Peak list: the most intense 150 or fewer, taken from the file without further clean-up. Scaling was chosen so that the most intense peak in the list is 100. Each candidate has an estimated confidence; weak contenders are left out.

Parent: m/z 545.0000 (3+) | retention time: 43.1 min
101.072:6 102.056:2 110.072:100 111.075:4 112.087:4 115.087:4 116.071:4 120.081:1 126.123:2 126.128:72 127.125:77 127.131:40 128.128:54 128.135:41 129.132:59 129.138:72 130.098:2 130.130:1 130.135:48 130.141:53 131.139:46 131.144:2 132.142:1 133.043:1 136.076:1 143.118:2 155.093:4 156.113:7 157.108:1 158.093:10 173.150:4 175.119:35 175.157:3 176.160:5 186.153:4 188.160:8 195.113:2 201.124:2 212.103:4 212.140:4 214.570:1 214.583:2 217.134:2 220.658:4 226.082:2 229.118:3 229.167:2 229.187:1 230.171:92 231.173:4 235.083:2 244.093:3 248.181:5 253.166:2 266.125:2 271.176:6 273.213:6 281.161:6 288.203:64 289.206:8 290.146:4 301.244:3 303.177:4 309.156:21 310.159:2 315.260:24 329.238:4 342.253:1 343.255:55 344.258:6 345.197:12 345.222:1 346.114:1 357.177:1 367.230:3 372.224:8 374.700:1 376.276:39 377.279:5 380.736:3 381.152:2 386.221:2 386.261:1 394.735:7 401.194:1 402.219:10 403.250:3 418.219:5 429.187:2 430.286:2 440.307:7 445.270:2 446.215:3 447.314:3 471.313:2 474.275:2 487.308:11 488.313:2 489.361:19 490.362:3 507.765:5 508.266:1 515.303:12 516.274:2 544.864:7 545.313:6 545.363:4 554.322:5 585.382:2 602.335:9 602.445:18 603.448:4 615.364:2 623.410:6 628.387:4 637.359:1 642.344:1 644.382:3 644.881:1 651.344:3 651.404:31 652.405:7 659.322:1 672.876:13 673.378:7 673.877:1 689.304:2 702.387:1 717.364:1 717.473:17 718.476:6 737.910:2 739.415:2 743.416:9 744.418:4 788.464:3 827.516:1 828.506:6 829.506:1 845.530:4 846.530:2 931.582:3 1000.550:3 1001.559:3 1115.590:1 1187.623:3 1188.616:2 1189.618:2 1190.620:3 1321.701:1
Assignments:
101.072 immonium Q
110.072 immonium H
111.075 immonium H isotope
126.123 reporter
126.128 reporter
127.125 reporter
127.131 reporter
128.128 reporter
128.135 reporter
129.132 reporter
129.138 reporter
130.130 reporter
130.135 reporter
130.141 reporter
131.139 reporter
131.144 reporter
132.142 reporter isotope
230.171 tag ion
231.173 tag ion isotope
309.156 internal PPN
310.159 internal PPN isotope
315.260 a_1
343.255 b_1
344.258 b_1 isotope
357.177 internal QDL
376.276 y_1
377.279 y_1 isotope
381.152 internal HQD
386.221 b_5-NH3^2+
394.735 b_5^2+
440.307 b_2
446.215 internal PPNH
489.361 y_2
490.362 y_2 isotope
507.765 b_7-NH3^2+
508.266 b_7-NH3^2+ isotope
516.274 b_7^2+
602.445 y_3
603.448 y_3 isotope
623.410 a_4
637.359 y_9-NH3^2+
651.404 b_4
652.405 b_4 isotope
689.304 internal PPNHQD
717.473 y_4
718.476 y_4 isotope
788.464 b_5
827.516 y_5-H2O
828.506 y_5-NH3
829.506 y_5-NH3 isotope
845.530 y_5
846.530 y_5 isotope
Possible peptides:
#1 (tmt)-LPPNHQDLLK(tmt) (high)
Modified residues: a TMT 6/10/11-plex tag on the N-terminus and a TMT 6/10/11-plex tag on K10
Elemental formula: C69[13C]8H127N17[15N]2O19
Error: +1.0 ppm
Bond coverage: 8 of 9
Protein: Mast cell carboxypeptidase A (Cpa3, P15089)
Location: 320-329
Species: Mus musculus
Measured neutral mass: 1631.978 Da

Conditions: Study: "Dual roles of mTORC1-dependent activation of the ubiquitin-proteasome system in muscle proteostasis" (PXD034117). The sample originates from Mus musculus. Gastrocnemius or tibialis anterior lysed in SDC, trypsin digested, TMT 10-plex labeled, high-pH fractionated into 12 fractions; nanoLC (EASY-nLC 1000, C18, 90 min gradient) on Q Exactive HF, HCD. Experimental condition: material: skeletal muscle. Enzymatic digestion was performed using trypsin. MS/MS acquired on Q Exactive HF.